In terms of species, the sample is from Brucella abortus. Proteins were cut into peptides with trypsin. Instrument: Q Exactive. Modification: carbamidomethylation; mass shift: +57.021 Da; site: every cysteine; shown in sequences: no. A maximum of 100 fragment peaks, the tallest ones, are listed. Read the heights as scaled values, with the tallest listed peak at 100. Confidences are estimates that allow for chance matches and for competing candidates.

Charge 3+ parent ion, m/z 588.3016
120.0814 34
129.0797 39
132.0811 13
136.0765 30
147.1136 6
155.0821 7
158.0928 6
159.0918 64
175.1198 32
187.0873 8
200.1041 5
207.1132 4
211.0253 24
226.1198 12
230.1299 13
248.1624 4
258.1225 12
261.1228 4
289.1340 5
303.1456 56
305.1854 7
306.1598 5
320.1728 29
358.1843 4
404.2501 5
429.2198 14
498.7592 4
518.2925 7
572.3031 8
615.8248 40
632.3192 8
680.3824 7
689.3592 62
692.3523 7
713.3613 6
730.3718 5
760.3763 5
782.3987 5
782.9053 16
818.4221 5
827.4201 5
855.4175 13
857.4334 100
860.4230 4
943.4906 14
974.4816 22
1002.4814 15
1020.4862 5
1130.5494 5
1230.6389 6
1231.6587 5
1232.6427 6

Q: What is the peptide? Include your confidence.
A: GAAWFSSIGRPN(+0.98)NVGTK, 85%; or GAAWFSSIGRPNN(+0.98)VGTK, 10%
The site of the modification is ambiguous.

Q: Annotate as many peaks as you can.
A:
imm F 120.0814
y(1) 147.1136
imm W 159.0918
b(3) 200.1041
y(2) 248.1624
y(3) 305.1854
y(4) 404.2501
y(5) 518.2925
y(11) 2+ 572.3031
y(12) 2+ 615.8248
y(13) 2+ 689.3592
y(7) 730.3718
y(14) 2+ 782.3987
y(9) 943.4906
y(12) 1230.6389

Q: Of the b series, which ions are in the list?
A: b3.

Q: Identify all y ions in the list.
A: y1, y2, y3, y4, y5, y7, y9, y11, y12, y13 and y14.